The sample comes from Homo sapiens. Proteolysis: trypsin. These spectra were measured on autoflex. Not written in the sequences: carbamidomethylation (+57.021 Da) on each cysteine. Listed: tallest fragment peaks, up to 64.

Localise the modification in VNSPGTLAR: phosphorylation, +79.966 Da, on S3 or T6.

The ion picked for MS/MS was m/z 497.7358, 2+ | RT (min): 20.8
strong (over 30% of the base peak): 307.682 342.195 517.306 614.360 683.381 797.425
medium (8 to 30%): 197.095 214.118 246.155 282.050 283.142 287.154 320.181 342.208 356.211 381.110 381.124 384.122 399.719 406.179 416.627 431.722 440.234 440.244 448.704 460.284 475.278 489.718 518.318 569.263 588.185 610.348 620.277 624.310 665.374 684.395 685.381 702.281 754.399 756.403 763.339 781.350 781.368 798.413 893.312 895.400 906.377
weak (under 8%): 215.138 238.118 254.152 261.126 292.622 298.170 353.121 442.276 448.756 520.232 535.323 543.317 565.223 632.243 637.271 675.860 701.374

y6++ at 307.682, y5 at 517.306 and y6 at 614.360 can be matched with the modification on S3, but not with it on T6. The modification is placed on S3, which gives VNS[Phospho]PGTLAR.

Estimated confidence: 0.99
Assigned peaks: {"b2-NH3": 197.095, "b2": 214.118, "internal TL": 215.138, "y2": 246.155, "b3-H3PO4": 283.142, "y6++": 307.682, "y7-H3PO4++": 342.195, "y3-NH3": 342.208, "a3": 353.121, "b3": 381.110, "y4-H2O": 442.276, "p-H3PO4++": 448.756, "y4": 460.284, "y5": 517.306, "y6": 614.360, "y7-H3PO4": 683.381, "y7-H2O": 763.339, "y7": 781.368, "y8-H3PO4": 797.425, "y8": 895.400}